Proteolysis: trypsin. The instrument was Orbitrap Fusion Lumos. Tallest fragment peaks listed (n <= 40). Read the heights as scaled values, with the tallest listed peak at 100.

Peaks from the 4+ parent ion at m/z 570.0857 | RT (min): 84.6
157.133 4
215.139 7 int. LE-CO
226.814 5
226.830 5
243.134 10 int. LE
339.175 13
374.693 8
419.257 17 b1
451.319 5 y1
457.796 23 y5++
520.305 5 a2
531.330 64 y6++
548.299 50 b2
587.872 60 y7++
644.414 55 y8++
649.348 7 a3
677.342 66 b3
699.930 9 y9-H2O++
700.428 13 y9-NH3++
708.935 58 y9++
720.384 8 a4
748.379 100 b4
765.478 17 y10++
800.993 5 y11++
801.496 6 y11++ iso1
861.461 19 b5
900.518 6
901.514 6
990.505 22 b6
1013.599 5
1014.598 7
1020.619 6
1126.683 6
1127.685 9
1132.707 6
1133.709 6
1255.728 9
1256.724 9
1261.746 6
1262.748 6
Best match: (tmtpro)-NEEALELLFGHLRK(tmtpro)
Estimated confidence: 99%
Monoisotopic mass: 2276.3138 Da | Share of listed intensity explained: 83% | Precursor neutral mass: 2276.314 Da